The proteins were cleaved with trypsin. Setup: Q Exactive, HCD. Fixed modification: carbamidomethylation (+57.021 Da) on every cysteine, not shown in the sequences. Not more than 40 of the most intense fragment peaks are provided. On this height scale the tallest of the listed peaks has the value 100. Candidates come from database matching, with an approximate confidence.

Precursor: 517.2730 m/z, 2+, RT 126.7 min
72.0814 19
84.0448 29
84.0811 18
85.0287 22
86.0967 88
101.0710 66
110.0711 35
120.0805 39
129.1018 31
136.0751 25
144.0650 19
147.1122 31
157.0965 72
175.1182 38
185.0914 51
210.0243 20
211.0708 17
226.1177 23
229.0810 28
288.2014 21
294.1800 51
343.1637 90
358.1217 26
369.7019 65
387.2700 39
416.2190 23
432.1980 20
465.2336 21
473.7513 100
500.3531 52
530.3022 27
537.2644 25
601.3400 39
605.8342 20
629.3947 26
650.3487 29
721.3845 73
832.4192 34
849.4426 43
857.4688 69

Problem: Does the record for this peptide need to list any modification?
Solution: No, none.

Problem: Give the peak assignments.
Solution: y1 (147.1122); y2 (294.1800); y4 (537.2644); y5 (650.3487); y6 (721.3845); y7 (849.4426); y8++ (473.7513); b2 (185.0914); y1-H2O (129.1018); y7-NH3 (832.4192); y7-H2O++ (416.2190); y8-NH3++ (465.2336); a2 (157.0965); int(PQ) (226.1177); imm E-H2O (84.0448); imm K-NH3 (84.0811); imm L/I (86.0967); imm Q (101.0710); imm F (120.0805)

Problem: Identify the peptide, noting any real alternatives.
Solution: SPQALNEFK (90%)

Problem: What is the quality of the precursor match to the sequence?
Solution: The deviation from the calculated m/z of 517.2693 is +7.2 ppm.

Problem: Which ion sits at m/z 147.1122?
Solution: The m/z 147.1122 peak is y1, meaning the last residue (K), charge 1+.

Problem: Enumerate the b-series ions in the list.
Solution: b2.

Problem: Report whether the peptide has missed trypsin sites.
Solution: No site was missed.